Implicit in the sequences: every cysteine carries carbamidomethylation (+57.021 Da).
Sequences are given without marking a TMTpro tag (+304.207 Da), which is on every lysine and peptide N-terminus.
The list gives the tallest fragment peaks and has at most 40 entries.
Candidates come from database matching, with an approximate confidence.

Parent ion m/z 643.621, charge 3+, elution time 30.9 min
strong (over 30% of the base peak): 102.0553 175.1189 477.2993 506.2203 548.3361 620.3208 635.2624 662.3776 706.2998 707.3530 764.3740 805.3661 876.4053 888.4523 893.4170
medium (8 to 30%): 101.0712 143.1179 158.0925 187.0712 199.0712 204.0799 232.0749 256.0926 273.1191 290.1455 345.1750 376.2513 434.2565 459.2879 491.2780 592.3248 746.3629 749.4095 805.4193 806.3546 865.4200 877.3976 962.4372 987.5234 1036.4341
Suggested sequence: EGESGECAVAESEDR
Confidence in the match: near certain
Modified residues: only the fixed ones
Calculated mass: 1927.8390 Da
Share of listed intensity explained: 68%
Bonds covered: 13 of 14
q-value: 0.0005
Source protein: Biorientation of chromosomes in cell division protein 1-like 1 (BOD1L1, Q8NFC6)
Protein's organism: Homo sapiens
Neutral mass: 1927.841 Da
Interpreted peaks:
102.06	E immonium
158.09	y1-NH3
175.12	y1
187.07	int GE
204.08	int CA-CO
232.07	int CA
273.12	y2-NH3
290.15	y2
434.26	b1
491.28	b2
506.22	y4
592.32	a3
620.32	b3
635.26	y5
706.30	y6
707.35	b4
746.36	b5-H2O
764.37	b5
805.37	y7
865.42	a6
876.41	y8
893.42	b6
1036.43	y9

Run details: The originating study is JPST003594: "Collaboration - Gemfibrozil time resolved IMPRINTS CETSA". Sample from Homo sapiens. Digested with trypsin. Instrument used: Q Exactive. Fragmentation used: HCD.